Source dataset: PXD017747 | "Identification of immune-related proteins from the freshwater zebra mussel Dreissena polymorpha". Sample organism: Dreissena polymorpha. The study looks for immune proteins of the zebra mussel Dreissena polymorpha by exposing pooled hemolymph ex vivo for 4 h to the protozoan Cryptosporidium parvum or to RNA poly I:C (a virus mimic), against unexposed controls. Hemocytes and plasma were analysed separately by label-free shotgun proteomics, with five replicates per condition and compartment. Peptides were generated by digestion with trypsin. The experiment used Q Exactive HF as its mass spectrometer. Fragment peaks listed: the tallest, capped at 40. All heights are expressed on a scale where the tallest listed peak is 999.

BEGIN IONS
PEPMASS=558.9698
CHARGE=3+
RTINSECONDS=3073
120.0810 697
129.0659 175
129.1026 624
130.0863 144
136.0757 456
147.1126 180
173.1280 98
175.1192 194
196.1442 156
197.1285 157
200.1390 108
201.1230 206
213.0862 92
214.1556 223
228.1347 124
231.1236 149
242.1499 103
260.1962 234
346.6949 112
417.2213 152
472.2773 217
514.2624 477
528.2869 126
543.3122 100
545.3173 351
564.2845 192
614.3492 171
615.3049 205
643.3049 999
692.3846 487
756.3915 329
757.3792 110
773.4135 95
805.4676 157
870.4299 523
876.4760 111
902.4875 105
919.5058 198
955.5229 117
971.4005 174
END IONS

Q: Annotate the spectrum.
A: 147.1126 is y1 +K | 545.3173 is y4 +NQR | 692.3846 is y5 +F | 346.6949 is y5++ | 805.4676 is y6 +L | 919.5058 is y7 +N | 514.2624 is b4 | 643.3049 is b5 +E | 756.3915 is b6 +I | 870.4299 is b7 +N | 129.1026 is y1-H2O | 130.0863 is y1-NH3 | 528.2869 is y4-NH3 | 902.4875 is y7-NH3 | 200.1390 is IN-CO internal | 228.1347 is IN internal | 120.0810 is imm(F)

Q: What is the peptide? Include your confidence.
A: RLEDEINLFNQRK 99%

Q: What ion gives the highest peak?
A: Peak at m/z 643.3049, assigned b5: the first 5 residues (RLEDE), charge 1+.

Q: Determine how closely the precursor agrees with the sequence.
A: The expected m/z is 558.9689, making the error +1.6 ppm.